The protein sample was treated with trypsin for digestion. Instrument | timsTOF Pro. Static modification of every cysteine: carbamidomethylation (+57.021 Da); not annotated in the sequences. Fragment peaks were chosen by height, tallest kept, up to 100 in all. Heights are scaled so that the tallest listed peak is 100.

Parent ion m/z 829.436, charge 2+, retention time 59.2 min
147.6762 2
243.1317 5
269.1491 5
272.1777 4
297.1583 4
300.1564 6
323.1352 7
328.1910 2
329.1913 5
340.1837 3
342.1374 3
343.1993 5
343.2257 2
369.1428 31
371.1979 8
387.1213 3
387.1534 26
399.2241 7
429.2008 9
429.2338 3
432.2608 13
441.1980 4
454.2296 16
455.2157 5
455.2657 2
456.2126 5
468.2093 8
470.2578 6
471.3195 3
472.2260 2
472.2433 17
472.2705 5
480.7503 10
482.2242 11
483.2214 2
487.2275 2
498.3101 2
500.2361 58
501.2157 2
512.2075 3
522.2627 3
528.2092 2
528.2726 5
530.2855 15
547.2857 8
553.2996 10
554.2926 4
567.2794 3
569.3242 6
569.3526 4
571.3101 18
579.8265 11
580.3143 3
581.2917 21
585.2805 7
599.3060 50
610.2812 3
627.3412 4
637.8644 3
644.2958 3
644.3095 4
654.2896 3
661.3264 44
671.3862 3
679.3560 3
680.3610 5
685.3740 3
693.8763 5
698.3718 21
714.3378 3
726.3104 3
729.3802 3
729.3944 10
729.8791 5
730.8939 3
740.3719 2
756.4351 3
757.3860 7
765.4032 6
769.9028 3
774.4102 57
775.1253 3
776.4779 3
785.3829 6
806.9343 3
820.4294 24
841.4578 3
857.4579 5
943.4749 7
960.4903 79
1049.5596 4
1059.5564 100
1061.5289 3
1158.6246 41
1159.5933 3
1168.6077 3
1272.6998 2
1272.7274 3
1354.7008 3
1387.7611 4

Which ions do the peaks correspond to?
- y3 +KER, 432.2608
- y4 +D, 547.2857
- y5 +N, 661.3264
- y6 +I, 774.4102
- y7 +W, 960.4903
- y7^2, 480.7503
- y8 +V, 1059.5564
- y8^2, 530.2855
- y9 +V, 1158.6246
- y9^2, 579.8265
- y11^2 +DL, 693.8763
- y12^2 +A, 729.3944
- b4, 387.1534
- b5 +L, 500.2361
- b6 +V, 599.3060
- b7 +V, 698.3718
- b12, 1354.7008
- y5-17, 644.2958
- y6-17, 757.3860
- y7-17, 943.4749
- y7-17^2, 472.2433
- y9-17^2, 571.3101
- b4-18, 369.1428
- b5-18, 482.2242
- b6-18, 581.2917
- b7-18, 680.3610
- p-18^2, 820.4294
- int. ADL, 300.1564
- int. ADLV, 399.2241
- int. LVVW, 498.3101

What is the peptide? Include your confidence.
EAADLVVWINDKER
Confidence: 0.99